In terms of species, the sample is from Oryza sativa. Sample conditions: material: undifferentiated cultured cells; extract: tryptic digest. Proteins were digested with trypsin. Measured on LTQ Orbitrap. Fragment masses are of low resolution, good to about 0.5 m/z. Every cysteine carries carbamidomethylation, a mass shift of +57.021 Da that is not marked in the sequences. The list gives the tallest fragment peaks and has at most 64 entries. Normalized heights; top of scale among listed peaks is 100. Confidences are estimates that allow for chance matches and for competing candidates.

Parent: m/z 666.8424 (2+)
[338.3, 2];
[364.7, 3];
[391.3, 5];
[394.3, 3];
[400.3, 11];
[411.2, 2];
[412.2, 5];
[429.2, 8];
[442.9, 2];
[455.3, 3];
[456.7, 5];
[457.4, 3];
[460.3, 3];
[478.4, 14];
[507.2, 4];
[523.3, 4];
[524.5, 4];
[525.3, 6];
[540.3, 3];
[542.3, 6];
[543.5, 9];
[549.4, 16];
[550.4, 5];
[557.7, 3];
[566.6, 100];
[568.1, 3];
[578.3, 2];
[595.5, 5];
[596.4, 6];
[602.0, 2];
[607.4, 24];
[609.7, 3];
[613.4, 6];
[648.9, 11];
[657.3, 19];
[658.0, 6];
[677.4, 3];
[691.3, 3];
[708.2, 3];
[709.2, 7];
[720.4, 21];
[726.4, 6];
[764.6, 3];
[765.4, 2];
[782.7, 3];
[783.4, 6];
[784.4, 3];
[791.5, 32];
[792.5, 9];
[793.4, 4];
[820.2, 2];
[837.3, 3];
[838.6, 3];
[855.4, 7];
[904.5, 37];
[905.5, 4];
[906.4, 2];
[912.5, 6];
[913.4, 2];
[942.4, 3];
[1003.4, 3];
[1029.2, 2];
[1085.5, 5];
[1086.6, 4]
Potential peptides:
  AGSNVLALESSER: firm
Elemental formula: C54H93N17O22; Monoisotopic mass: 1331.6681 Da; Precursor error: +1.6 ppm; Matched intensity: 39%; Bond coverage: 6 of 12; Precursor neutral mass: 1331.670 Da; Order not fixed by the main ion series: A1-V5, S11-R13
Assigned peaks: 391.3 [y(3)]; 411.2 [b(5)-H2O]; 412.2 [b(5)-NH3]; 429.2 [b(5)]; 460.3 [y(4)-H2O]; 478.4 [y(4)]; 525.3 [b(6)-NH3]; 542.3 [b(6)]; 596.4 [b(7)-NH3]; 607.4 [y(5)]; 613.4 [b(7)]; 720.4 [y(6)]; 726.4 [b(8)]; 791.5 [y(7)]; 792.5 [y(7) isotope]; 904.5 [y(8)]; 905.5 [y(8) isotope]